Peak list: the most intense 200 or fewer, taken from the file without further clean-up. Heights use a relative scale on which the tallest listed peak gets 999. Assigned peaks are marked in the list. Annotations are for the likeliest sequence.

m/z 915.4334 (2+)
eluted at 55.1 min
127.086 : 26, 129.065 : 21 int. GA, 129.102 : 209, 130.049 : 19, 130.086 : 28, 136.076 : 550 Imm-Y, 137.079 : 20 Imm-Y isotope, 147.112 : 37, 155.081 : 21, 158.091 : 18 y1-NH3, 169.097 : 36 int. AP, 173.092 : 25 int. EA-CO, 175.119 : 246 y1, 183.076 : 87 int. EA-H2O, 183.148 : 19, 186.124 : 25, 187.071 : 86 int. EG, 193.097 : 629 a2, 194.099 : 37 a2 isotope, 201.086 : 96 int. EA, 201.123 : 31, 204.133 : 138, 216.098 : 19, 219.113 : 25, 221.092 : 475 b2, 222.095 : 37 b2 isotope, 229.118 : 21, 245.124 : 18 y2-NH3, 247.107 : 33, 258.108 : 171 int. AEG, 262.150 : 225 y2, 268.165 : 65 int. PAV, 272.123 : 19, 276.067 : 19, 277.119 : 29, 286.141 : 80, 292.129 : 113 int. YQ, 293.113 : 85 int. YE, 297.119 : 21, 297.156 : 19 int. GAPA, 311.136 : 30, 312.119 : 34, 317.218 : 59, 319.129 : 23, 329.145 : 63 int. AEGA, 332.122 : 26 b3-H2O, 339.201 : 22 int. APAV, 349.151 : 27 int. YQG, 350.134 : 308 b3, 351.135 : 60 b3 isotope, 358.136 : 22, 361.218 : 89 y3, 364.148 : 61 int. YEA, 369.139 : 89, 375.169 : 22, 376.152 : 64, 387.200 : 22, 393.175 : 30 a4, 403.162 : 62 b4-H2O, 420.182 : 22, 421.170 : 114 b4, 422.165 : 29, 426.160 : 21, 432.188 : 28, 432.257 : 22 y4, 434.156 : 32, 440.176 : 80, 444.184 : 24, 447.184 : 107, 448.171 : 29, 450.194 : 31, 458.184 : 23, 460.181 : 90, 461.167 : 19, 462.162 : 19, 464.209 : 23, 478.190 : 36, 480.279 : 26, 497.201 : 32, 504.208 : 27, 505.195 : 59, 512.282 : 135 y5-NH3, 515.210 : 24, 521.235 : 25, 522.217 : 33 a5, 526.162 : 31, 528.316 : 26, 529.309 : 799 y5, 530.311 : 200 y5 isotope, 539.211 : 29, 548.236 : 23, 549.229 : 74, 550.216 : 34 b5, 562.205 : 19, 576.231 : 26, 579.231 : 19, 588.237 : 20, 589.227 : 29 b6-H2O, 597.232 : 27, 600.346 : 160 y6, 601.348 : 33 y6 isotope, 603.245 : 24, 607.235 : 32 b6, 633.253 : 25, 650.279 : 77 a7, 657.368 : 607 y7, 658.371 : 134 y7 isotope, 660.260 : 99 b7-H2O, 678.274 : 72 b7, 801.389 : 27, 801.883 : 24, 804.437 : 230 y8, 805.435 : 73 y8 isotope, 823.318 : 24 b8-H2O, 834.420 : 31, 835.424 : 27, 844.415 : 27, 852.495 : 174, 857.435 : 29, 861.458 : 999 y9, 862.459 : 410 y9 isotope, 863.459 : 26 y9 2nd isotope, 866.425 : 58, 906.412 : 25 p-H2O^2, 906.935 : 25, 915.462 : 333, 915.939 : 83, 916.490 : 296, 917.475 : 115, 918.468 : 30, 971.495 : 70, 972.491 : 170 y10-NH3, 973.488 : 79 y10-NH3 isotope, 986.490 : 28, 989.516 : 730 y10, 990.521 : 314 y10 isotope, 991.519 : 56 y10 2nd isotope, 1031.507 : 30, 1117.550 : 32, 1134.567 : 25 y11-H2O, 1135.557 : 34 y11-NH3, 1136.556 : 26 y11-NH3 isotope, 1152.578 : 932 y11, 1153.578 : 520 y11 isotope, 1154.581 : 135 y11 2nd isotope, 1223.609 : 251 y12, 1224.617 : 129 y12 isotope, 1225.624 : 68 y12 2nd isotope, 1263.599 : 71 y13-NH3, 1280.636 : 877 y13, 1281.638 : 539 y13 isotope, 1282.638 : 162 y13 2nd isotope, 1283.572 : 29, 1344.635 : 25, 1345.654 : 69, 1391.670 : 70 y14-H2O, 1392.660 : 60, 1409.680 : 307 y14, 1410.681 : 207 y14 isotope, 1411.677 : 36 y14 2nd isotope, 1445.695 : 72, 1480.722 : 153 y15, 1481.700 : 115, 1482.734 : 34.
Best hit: GYEAEGAYQGFGAPAVSR (0.90)
Formula: C81H116N22O27
Precursor mass error: +7.8 ppm
Bonds covered: 16 of 17
From protein: RRM domain-containing protein (DPMN_095701, A0A9D4L8E1)
Protein positions: 65-82
Residues the ladder does not order: G1-Y2

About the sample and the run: This sample is of Dreissena polymorpha origin. Peptides were generated by digestion with trypsin. The measurements were made on Q Exactive.